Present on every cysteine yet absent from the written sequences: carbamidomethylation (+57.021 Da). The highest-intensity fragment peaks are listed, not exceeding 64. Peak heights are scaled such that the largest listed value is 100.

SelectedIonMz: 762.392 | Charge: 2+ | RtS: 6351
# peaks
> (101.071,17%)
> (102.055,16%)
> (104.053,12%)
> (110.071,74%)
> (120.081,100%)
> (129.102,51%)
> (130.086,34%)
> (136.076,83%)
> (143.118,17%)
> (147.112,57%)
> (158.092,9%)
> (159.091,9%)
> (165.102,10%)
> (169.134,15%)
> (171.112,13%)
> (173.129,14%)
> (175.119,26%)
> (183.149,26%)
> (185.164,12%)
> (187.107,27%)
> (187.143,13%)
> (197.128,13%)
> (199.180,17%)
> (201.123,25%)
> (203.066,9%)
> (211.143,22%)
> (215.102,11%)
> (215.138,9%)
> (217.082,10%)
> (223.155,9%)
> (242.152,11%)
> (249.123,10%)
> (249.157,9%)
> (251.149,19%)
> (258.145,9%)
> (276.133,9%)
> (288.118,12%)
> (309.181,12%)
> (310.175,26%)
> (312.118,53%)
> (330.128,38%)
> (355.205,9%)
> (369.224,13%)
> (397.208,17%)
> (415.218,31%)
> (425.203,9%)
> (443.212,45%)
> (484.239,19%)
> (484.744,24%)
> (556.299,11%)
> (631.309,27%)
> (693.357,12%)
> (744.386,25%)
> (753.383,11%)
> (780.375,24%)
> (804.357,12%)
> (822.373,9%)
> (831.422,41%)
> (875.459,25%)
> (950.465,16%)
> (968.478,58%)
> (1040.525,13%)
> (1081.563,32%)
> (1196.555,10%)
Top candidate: [Formyl]-VSDILHSIFSSYK
Reliability: fairly confident
Mods: formylation on the N-terminus
Chemical formula: C70H106N16O22
Monoisotopic mass: 1522.7668 Da
Intensity explained: 72%
From protein: Importin-5 (IPO5, O00410)
Precursor neutral mass: 1522.769 Da
Stretches of unproven order: V1-S2
Identified fragments:
ion	m/z
immonium F	120.081
immonium Y	136.076
immonium H	110.071
y8	968.478
y1	147.112
b3-H2O	312.118
y1-H2O	129.102
b4	443.212
y7	831.422
b3	330.128
y1-NH3	130.086
y9	1081.563
a4	415.218
y5	631.309
a2	187.107
y2	310.175
y6	744.386
b8-H2O	875.459
internal-SI	201.123
y8^2+	484.744
y4	484.239
internal-LH	251.149
y3	397.208
y8-H2O	950.465
internal-SI-CO	173.129
b9	1040.525
b6	693.357
b2	215.102
b5	556.299
prec-H2O^2+	753.383
internal-SD	203.066
b4-H2O	425.203
internal-LH-CO	223.155

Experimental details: Derived from Homo sapiens. Sample details: strain: VCaP; material: prostate cancer cell line. The protease used was trypsin. The instrument was Q Exactive Plus, and the fragmentation method was HCD.